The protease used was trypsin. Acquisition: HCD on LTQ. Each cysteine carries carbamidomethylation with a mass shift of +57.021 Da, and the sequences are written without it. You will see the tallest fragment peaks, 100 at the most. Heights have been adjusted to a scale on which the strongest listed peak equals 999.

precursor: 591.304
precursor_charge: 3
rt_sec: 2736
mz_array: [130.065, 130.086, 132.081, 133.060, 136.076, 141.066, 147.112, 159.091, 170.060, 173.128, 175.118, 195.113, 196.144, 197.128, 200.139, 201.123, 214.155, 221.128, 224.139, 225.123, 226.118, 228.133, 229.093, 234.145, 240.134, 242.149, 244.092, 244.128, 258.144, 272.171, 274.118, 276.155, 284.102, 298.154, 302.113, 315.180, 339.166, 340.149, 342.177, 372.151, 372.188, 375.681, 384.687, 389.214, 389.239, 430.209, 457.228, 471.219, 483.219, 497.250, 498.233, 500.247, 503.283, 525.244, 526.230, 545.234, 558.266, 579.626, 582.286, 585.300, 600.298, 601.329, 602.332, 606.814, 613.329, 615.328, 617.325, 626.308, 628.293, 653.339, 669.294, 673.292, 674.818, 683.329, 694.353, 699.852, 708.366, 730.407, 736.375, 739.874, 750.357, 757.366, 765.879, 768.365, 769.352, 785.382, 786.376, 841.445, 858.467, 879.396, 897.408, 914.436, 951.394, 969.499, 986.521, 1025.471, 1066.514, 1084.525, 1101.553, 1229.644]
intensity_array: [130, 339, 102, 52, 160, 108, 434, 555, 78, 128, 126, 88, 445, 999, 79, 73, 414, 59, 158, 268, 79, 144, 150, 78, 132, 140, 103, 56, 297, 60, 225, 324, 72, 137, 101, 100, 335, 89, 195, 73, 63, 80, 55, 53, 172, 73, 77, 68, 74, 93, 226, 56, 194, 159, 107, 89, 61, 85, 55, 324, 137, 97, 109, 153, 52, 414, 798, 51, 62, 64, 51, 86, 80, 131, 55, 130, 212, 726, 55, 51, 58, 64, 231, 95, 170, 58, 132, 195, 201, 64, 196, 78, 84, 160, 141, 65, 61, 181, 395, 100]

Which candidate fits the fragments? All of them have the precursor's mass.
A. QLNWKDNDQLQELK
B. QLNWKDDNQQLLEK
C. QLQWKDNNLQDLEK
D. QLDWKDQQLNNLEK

Chosen: D (QLDWKDQQLNNLEK). Matched b and y ions stand at 5 for A, 6 for B, 6 for C and 16 for D.

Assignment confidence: secure, 99%
Ion assignments: 130.086 y1-NH3 | 147.112 y1 | 159.091 imm W | 200.139 int. LN-CO | 214.155 a2 | 224.139 b2-H2O | 225.123 b2-NH3 | 228.133 int. LN | 229.093 int. NN | 242.149 b2 | 244.092 int. DQ | 244.128 int. KD | 258.144 y2-H2O | 274.118 int. DW-CO | 276.155 y2 | 302.113 int. DW | 315.180 int. WK | 339.166 b3-H2O | 340.149 b3-NH3 | 342.177 int. LNN | 372.151 int. DQQ | 372.188 int. KDQ | 384.687 b6-H2O++ | 389.239 y3 | 430.209 int. DWK | 471.219 int. NNLE | 500.247 int. KDQQ | 503.283 y4 | 525.244 b4-H2O | 526.230 b4-NH3 | 545.234 int. DWKD | 558.266 int. WKDQ | 585.300 prec-H2O+++ | 600.298 y5-NH3 | 606.814 y10-NH3++ | 615.328 y10++ | 617.325 y5 | 626.308 b10-H2O++ | 653.339 b5-H2O | 683.329 b11-H2O++ | 699.852 y11-NH3++ | 708.366 y11++ | 730.407 y6 | 739.874 b12-H2O++ | 757.366 y12-NH3++ | 765.879 y12++ | 768.365 b6-H2O | 769.352 b6-NH3 | 786.376 b6 | 841.445 y7-NH3 | 858.467 y7 | 897.408 b7-NH3 | 914.436 b7 | 969.499 y8-NH3 | 986.521 y8 | 1025.471 b8-NH3 | 1084.525 y9-NH3 | 1101.553 y9 | 1229.644 y10